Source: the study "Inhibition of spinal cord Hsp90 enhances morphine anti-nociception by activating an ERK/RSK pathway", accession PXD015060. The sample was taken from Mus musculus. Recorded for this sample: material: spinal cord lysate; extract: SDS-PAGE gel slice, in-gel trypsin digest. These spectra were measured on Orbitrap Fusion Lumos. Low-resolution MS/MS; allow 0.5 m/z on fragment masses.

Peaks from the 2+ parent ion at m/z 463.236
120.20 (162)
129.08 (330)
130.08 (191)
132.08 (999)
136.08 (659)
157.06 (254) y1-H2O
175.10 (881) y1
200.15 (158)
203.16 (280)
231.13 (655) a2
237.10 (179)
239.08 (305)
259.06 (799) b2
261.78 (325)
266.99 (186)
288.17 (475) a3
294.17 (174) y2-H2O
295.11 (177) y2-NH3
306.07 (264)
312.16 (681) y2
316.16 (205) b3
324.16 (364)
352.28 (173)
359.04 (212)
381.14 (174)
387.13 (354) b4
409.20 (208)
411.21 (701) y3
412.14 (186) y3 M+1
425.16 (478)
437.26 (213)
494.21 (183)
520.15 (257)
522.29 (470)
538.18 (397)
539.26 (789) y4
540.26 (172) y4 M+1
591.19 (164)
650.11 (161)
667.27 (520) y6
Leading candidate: [Ammonia-loss]-QFGAQVHR (confidence 0.99)
PTMs: ammonia loss on the N-terminus; Elemental formula: C41H60N14O11; Cleavages seen: 6 of 7; Observed mass: 924.457 Da